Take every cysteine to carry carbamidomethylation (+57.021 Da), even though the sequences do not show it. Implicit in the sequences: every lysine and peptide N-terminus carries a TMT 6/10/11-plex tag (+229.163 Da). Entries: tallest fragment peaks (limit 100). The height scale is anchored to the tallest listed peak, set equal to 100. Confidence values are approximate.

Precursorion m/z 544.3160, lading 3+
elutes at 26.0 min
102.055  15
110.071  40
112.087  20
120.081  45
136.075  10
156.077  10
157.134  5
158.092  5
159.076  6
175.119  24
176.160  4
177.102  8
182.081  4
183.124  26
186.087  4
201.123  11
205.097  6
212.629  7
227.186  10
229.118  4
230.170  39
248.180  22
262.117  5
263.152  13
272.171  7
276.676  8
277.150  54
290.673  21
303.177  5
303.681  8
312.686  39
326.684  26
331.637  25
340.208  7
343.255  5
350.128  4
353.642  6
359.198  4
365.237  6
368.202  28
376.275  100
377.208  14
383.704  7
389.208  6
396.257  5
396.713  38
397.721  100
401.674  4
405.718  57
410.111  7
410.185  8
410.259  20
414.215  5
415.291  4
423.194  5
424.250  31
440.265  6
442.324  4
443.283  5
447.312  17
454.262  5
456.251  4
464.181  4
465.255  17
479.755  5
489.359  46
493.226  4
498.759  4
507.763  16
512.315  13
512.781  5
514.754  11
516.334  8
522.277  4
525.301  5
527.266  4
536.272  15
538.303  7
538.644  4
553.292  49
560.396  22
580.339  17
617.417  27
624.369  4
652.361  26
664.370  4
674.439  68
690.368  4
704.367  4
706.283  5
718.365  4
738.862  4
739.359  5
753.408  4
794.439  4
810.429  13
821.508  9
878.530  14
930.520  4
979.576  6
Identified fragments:
376.275 → y1
489.359 → y2
560.396 → y3
617.417 → y4
674.439 → y5
821.508 → y6
878.530 → y7
979.576 → y8
424.250 → b2
212.629 → b2++
553.292 → b3
277.150 → b3++
652.361 → b4
326.684 → b4++
753.408 → b5
377.208 → b5++
810.429 → b6
405.718 → b6++
507.763 → b8++
536.272 → b9++
368.202 → b5-H2O++
396.713 → b6-H2O++
498.759 → b8-H2O++
527.266 → b9-H2O++
396.257 → a2
525.301 → a3
624.369 → a4
538.644 → p-NH3+++
159.076 → TG internal
177.102 → GF-CO internal
186.087 → GGA internal
201.123 → VT internal
205.097 → GF internal
229.118 → EV internal
262.117 → GFG internal
102.055 → imm. E
110.071 → imm. H
120.081 → imm. F
230.170 → tag ion
Hits:
1. GHEVTGFGGAIK 0.99
Error: +1.1 ppm
Intensity explained: 58%
Backbone bonds with an ion: 10 of 11
From protein: 4Fe-4S ferredoxin (DQK91_18085, A0A6P1ZBW3)
Species: Oceanidesulfovibrio marinus
Residues whose order the peaks leave open: G1-H2

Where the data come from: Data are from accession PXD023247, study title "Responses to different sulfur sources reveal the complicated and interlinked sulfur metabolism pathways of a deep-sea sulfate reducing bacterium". Material from Oceanidesulfovibrio marinus was analysed. Proteins were digested with trypsin. These are HCD spectra acquired on Q Exactive Plus.